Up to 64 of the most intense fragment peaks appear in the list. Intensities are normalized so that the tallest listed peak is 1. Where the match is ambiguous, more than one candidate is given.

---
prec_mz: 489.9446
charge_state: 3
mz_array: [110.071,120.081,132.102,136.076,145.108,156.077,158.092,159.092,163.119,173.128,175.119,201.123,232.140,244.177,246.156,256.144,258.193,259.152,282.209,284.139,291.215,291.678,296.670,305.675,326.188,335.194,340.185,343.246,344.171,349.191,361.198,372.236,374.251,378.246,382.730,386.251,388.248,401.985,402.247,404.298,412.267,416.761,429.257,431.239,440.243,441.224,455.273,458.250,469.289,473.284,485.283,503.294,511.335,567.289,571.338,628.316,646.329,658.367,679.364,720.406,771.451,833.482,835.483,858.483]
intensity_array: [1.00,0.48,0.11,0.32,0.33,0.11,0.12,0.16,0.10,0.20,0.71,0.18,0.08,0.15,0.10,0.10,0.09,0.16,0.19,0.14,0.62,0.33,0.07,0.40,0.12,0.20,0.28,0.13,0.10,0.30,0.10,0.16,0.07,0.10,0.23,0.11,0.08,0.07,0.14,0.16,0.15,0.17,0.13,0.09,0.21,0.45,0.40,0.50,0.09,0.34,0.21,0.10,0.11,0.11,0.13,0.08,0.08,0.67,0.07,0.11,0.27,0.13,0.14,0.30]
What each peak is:
175.119: y1 +R
361.198: y2 +W
458.250: y3 +P
571.338: y4 +L
658.367: y5 +S
771.451: y6 +L
858.483: y7 +S
259.152: b1 +[+144.1021]-N
372.236: b2 +L
473.284: b3 +T
305.675: b4^2+ +H
349.191: b5^2+ +S
158.092: y1-17
344.171: y2-17
441.224: y3-17
455.273: b3-18
296.670: b4-18^2+
679.364: b5-18
340.185: b5-18^2+
440.243: b7-18^2+
173.128: internal SL-28
201.123: internal SL
256.144: internal PW-28
284.139: internal PW
110.071: imm H
159.092: imm W
145.108: intact tag
Peptide candidates: {"[+144.1021]-NLTHSLSLPWR": "firm, 99%"}
Molecular formula: C64[13C]3H106N19[15N]O17
Precursor error: +0.3 ppm
Intensity explained: 58%
Cleavages seen: 10 of 10
Precursor neutral mass: 1466.812 Da
Residues the ladder does not order: none

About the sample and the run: Sample: Mus musculus. Proteolysis was carried out with trypsin. Run on Q Exactive.